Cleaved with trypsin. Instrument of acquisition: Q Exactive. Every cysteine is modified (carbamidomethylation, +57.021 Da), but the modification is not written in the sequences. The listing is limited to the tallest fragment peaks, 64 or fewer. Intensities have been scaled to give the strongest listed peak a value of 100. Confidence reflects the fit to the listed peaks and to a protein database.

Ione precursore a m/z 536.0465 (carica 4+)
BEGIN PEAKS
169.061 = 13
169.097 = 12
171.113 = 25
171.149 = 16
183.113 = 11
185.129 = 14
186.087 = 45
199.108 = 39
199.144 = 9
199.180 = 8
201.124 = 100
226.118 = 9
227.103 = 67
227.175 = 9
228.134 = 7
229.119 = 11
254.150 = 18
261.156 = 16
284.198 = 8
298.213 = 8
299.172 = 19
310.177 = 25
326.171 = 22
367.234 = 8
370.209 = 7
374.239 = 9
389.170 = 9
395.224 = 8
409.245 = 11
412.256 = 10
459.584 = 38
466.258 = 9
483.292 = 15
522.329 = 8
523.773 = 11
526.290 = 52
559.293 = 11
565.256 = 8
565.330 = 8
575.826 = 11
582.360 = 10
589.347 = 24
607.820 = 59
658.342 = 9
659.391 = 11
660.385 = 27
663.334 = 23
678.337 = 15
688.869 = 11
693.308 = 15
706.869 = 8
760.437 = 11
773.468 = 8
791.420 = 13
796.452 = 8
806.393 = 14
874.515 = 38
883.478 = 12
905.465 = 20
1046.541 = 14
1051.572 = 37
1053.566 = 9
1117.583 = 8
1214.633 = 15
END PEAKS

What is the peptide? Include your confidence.
  ANILAVFPTPAYSHHIVYK 99%

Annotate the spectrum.
607.82 [y10²⁺], 186.09 [b2], 310.18 [y2], 299.17 [b3], 483.29 [b5], 693.31 [PAYSHH internal], 1214.63 [y10], 1046.54 [y8], 169.06 [b2-NH3], 883.48 [y7], 559.29 [y9²⁺], 523.77 [y8²⁺], 659.39 [y5], 409.25 [y3], 582.36 [b6], 412.26 [b4], 658.34 [y11²⁺], 284.20 [LAV internal], 1117.58 [y9], 522.33 [y4], 796.45 [y6], 565.33 [b6-NH3], 298.21 [ILA internal], 706.87 [y12²⁺]

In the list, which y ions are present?
y2, y3, y4, y5, y6, y7, y8, y9, y10, y11 and y12.

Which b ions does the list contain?
b2, b3, b4, b5 and b6.

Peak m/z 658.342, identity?
m/z 658.342, ion y11²⁺, the last 11 residues (TPAYSHHIVYK), charge 2+.